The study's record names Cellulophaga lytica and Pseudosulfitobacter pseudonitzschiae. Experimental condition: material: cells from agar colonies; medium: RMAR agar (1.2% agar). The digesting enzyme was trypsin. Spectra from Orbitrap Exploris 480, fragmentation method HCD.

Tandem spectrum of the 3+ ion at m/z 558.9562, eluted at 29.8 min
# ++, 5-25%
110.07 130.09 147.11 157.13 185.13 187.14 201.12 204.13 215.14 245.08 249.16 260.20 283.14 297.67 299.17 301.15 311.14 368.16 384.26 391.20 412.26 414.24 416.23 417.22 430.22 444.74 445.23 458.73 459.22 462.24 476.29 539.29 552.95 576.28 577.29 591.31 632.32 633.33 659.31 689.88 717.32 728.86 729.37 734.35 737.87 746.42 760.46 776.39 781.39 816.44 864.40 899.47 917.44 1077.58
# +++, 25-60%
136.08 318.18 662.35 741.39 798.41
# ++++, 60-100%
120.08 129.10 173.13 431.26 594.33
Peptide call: SIKFDANTGFYLNGK [secure]
Mods: none; Theoretical neutral mass: 1673.8413 Da; Precursor error: +3.2 ppm; Intensity explained: 78%; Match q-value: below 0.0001; Protein match: Beta-galactosidase (Celly_0405, F0RIB4); Position in protein: 289-303; Organism: Cellulophaga lytica; Observed mass: 1673.847 Da; Order not fixed by the main ion series: S1-I2, K3-F4
Fragment annotation:
y1 147.11
y2 204.13
y3 318.18
y4 431.26
y5 594.33
y5(2+) 297.67
y6 741.39
y7 798.41
y8 899.47
y13(2+) 737.87
b2 201.12
b4 476.29
b5 591.31
b6 662.35
b7 776.39
y1-18 129.10
y1-17 130.09
y3-17 301.15
y4-17 414.24
y7-17 781.39
y7-17(2+) 391.20
y13-18(2+) 728.86
b8-18(2+) 430.22
b9-17 917.44
b9-18(2+) 458.73
b9-17(2+) 459.22
a2 173.13
p-18(3+) 552.95
internal FY-28 283.14
internal FY 311.14
internal GFY 368.16
internal KFDA 462.24
immonium F 120.08
immonium Y 136.08
y13-18(2+)+i 729.37